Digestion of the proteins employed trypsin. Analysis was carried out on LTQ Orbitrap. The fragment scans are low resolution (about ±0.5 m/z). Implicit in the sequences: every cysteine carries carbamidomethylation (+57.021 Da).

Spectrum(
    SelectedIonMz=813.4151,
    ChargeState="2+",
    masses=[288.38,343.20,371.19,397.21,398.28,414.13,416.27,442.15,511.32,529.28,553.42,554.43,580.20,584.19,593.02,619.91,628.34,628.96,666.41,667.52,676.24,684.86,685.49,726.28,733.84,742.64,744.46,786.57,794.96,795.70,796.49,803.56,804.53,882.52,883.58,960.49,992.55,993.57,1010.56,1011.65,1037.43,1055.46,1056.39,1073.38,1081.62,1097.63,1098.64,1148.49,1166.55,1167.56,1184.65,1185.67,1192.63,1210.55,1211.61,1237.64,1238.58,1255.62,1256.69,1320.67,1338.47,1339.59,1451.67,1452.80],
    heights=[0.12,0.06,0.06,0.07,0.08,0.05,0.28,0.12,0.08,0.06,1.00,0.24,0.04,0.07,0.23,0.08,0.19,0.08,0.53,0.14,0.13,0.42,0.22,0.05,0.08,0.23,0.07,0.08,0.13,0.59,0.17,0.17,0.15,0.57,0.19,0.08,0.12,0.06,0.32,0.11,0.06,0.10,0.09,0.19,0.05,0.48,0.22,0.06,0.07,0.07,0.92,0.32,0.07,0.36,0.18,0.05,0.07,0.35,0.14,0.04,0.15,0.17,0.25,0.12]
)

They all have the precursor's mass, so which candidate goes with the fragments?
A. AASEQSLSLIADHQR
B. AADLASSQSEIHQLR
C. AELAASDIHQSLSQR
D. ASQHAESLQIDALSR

Answer: B
How many b and y ions does each candidate match? 3 for A, 24 for B, 2 for C and 3 for D.

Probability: 0.99
Annotated peaks:
288.38 y2+
343.20 a4+
371.19 b4+
398.28 y3-H2O+
414.13 a5+
416.27 y3+
442.15 b5+
511.32 b6-H2O+
529.28 b6+
553.42 y4+
554.43 y4+ M+1
593.02 y10++
628.34 y11++
666.41 y5+
667.52 y5+ M+1
684.86 y12++
742.64 y13++
744.46 b8+
882.52 y7+
883.58 y7+ M+1
960.49 b10+
992.55 y8-H2O+
1010.56 y8+
1011.65 y8+ M+1
1055.46 b11-H2O+
1073.38 b11+
1097.63 y9+
1098.64 y9+ M+1
1166.55 y10-H2O+
1167.56 y10-NH3+
1184.65 y10+
1185.67 y10+ M+1
1192.63 b12-H2O+
1210.55 b12+
1211.61 b12+ M+1
1237.64 y11-H2O+
1238.58 y11-NH3+
1255.62 y11+
1256.69 y11+ M+1
1320.67 b13-H2O+
1451.67 b14+
1452.80 b14+ M+1